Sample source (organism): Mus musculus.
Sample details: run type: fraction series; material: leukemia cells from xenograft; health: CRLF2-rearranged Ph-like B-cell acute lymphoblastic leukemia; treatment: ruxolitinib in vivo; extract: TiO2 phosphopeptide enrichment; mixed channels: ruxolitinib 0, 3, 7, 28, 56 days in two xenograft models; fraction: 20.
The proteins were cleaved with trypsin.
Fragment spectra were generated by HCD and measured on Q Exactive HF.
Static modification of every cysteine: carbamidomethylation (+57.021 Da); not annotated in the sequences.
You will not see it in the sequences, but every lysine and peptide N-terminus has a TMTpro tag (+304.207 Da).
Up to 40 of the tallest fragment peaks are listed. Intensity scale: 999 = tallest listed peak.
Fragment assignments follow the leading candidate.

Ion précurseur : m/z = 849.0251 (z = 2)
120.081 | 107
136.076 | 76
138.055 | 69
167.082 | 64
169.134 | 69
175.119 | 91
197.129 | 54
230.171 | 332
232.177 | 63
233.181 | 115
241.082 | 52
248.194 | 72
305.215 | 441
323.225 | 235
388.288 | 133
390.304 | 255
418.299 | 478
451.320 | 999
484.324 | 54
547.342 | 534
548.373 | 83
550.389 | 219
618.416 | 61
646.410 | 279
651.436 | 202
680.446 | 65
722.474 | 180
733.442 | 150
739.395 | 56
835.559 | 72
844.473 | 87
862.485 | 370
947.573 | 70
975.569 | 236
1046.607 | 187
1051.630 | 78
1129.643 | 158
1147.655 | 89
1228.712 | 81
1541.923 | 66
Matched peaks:
mz,ion
451.320,y1
550.389,y2
651.436,y3
722.474,y4
835.559,y5
1051.630,y7
418.299,b1
547.342,b2
646.410,b3
733.442,b4
862.485,b5
975.569,b6
1046.607,b7
1147.655,b8
947.573,y6-17
844.473,b5-18
1129.643,b8-18
1228.712,b9-18
390.304,a1
618.416,a3
305.215,intact tag
Leading candidate: LEVSELATVK (near certain)
Modifications: only the fixed ones | Theoretical neutral mass: 1696.0268 Da | Precursor mass error: +5.2 ppm | Intensity explained: 74% | Bond coverage: 9 of 9 | Species: Mus musculus | Precursor neutral mass: 1696.036 Da | Order not fixed by the main ion series: none